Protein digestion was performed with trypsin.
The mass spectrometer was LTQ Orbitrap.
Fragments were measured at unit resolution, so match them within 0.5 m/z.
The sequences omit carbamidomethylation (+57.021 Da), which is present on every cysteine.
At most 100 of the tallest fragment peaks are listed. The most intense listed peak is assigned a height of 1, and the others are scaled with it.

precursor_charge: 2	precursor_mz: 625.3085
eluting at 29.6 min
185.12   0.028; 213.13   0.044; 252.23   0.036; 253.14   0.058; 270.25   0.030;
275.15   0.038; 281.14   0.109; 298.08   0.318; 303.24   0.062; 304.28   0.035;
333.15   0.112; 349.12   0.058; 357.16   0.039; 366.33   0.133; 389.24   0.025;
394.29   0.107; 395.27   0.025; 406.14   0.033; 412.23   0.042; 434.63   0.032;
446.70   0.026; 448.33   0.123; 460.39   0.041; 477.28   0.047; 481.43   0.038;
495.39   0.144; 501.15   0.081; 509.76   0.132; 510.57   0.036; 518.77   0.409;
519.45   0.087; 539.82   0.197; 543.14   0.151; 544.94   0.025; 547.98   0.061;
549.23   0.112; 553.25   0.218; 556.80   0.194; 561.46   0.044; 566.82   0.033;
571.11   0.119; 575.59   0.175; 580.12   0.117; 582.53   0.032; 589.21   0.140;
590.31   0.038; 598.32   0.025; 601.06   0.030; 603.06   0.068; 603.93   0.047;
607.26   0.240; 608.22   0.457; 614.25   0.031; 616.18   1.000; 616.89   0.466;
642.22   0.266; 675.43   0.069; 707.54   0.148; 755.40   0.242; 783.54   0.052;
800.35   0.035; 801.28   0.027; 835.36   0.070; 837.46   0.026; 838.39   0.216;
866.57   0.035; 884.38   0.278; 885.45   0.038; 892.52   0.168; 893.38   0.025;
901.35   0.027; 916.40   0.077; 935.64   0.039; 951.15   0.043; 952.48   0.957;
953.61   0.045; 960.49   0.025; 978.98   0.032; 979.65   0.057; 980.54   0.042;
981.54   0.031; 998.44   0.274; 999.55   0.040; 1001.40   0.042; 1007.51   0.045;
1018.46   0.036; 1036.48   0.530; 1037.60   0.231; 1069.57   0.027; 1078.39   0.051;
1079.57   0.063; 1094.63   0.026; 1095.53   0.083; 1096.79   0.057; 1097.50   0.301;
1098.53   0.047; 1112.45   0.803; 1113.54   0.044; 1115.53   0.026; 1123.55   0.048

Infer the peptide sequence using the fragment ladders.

With a charge of 2+, the precursor at m/z 625.3085 amounts to 1248.602 Da as a neutral molecule.

Starting from water plus a proton (19.018), the y series reads from the C-terminus:
y? 252.23: +233.21 = an unassigned stretch
y? 366.33: +114.10 = N
y? 495.39: +129.06 = E
y? 608.22: +112.83 = L/I
y? 707.54: +99.32 = V
y? 838.39: +130.85 = M
y? 952.48: +114.09 = N
y? 1112.45: +159.97 = C(+57.02)
Subtract the last y ion from the whole peptide (MH+): 137.16 = H

b series, read from the N-terminus, beginning at a proton (1.007):
b2 298.08: +297.07 = a gap consistent with C(+57.02) + H
b3 412.23: +114.15 = N
b4 543.14: +130.91 = M
b5 642.22: +99.08 = V
b6 755.40: +113.18 = L/I
b7 884.38: +128.98 = E
b8 998.44: +114.06 = N
b9 1097.50: +99.06 = V
The whole peptide (MH+ - H2O) lies 134.10 above the last b ion, matching an unassigned stretch

These steps get as far as HCNMVLENV[gap 134.10], leaving the gaps open. L = Leu or Ile.

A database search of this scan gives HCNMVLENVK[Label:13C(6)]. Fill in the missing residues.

The gap of 134.10 is K[Label:13C(6)], calculated 134.115.
Peptide mass: 1248.605 Da (calculated).

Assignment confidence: 99%
Assigned peaks: p-H2O(2+) (616.18); y8 (952.48); y9 (1112.45); y5 (608.22); b2 (298.08); b9 (1097.50); b7 (884.38); b8 (998.44); b5 (642.22); b6 (755.40); y7 (838.39); y9(2+) (556.80); b4 (543.14); y6 (707.54); y4 (495.39); y3 (366.33); b9(2+) (549.23); y9-NH3 (1095.53); b9 13C (1098.53); y8 13C (953.61); y9 13C (1113.54); b3 (412.23); b8 13C (999.55); b7 13C (885.45); y2 (252.23); a5 (614.25); y9-H2O (1094.63)